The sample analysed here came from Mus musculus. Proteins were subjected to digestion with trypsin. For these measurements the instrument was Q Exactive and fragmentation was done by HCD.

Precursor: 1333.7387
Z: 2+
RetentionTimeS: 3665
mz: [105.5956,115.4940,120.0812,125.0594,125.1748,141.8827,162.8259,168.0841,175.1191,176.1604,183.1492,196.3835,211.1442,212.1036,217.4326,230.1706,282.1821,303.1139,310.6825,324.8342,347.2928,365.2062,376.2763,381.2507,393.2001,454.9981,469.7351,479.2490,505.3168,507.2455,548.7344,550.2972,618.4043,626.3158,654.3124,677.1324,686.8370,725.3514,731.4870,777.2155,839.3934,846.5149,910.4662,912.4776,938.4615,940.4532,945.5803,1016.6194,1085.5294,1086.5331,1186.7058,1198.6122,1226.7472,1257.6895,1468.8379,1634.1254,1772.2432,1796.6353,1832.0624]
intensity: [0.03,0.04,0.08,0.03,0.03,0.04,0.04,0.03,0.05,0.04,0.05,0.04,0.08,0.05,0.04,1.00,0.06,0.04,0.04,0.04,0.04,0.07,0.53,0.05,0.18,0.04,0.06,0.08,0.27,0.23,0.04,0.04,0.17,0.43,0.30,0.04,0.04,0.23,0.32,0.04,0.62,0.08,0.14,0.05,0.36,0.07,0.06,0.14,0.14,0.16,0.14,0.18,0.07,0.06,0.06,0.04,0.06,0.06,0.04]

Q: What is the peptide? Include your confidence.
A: [TMT6plex]-M[Dioxidation]NFANVFIGANPLAVDLLEK[TMT6plex] (90%)

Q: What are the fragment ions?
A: 120.08 immonium F | 183.15 internal PL-CO | 211.14 internal PL | 212.10 internal NP | 230.17 cleaved tag | 282.18 internal PLA | 365.21 a1 | 376.28 y1 | 381.25 internal PLAV | 393.20 b1 | 479.25 a2 | 505.32 y2 | 507.25 b2 | 618.40 y3 | 626.32 a3 | 654.31 b3 | 725.35 b4 | 731.49 y4 | 839.39 b5 | 846.51 y5 | 910.47 a6 | 938.46 b6 | 945.58 y6 | 1016.62 y7 | 1085.53 b7 | 1086.53 b7 13C | 1198.61 b8 | 1226.75 y9

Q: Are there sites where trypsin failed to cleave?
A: No missed sites.

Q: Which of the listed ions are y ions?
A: y1, y2, y3, y4, y5, y6, y7 and y9.

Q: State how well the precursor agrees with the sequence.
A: Theoretical m/z 1333.7350; mass error +2.8 ppm.